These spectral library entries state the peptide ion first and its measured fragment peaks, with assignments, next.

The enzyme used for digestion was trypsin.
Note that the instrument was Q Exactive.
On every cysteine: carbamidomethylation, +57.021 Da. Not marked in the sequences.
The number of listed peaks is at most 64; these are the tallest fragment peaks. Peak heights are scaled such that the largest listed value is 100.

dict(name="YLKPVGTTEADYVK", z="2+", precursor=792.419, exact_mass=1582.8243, ms2=[(129.102, 100, "y1-H2O"), (1179.590, 35, "y11"), (136.076, 28, "imm. Y"), (249.159, 20, "a2"), (771.348, 11), (983.460, 11, "y9"), (169.133, 7, "int(PV-CO)"), (147.112, 7, "y1"), (1161.565, 6, "y11-H2O"), (242.185, 5, "int(LK)"), (1307.677, 5, "y12"), (130.086, 5, "y1-NH3"), (934.409, 5), (409.244, 4, "y3"), (1082.525, 4, "y10"), (595.307, 4, "y5"), (246.181, 4, "y2"), (899.439, 4), (524.271, 3, "y4"), (197.128, 3, "int(PV)"), (724.347, 3, "y6"), (656.324, 3), (254.150, 3, "int(PVG)"), (277.154, 2, "b2"), (355.198, 2, "int(PVGT)"), (825.400, 2, "y7"), (417.161, 2, "int(TEAD)"), (1033.466, 2), (567.273, 2), (753.342, 1), (590.300, 1, "y11++"), (575.231, 1), (585.287, 1, "int(PVGTTE)"), (1307.656, 1), (350.135, 1, "int(ADY)"), (1062.507, 1), (337.187, 1), (906.412, 1), (926.430, 1, "y8"), (438.235, 1), (738.302, 1), (371.156, 1), (916.400, 1), (307.213, 1), (279.097, 1, "int(DY)"), (820.360, 1)])
Match probability: 0.99